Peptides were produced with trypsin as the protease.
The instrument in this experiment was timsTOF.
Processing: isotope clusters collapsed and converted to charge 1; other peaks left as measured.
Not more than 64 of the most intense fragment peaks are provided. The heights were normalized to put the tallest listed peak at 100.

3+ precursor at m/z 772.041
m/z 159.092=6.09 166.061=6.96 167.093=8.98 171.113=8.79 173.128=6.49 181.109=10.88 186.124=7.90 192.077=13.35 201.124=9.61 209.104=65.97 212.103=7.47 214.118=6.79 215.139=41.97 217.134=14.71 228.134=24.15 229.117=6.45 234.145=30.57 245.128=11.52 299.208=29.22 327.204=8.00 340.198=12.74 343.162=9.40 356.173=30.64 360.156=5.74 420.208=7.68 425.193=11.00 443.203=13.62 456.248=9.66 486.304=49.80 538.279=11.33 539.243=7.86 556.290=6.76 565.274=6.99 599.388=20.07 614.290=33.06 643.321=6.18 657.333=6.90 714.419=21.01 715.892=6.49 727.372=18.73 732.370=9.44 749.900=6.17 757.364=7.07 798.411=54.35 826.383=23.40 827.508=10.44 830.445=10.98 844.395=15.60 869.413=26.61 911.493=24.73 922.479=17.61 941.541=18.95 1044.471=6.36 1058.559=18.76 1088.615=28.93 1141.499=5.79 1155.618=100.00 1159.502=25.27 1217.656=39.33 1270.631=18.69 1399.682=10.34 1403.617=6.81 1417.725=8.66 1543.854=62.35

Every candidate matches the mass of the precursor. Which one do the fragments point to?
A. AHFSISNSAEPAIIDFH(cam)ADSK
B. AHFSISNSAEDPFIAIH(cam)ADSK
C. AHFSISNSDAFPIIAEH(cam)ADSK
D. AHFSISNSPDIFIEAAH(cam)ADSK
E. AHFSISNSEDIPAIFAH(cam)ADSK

AHFSISNSAEDPFIAIH(cam)ADSK, option B.

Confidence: probable
Marked peaks: 1155.62 [y10+], 209.10 [b2+], 798.41 [y7+], 614.29 [y5+], 356.17 [b3+], 234.15 [y2+], 1159.50 [b11+], 911.49 [y8+], 826.38 [b8-H2O+], 1058.56 [y9+], 727.37 [y6+], 1270.63 [y11+], 844.40 [b8+], 217.13 [int(PF-CO)], 443.20 [b4+], 245.13 [int(PF)], 538.28 [b5-H2O+], 425.19 [b4-H2O+], 181.11 [a2+], 1399.68 [y12+], 456.25 [y8++], 201.12 [int(SI)], 420.21 [y4+], 757.36 [b7+], 1403.62 [b13+], 556.29 [b5+], 173.13 [int(SI-CO)], 1044.47 [b10+], 643.32 [b6+], 1141.50 [b11-H2O+], 360.16 [int(DPF)]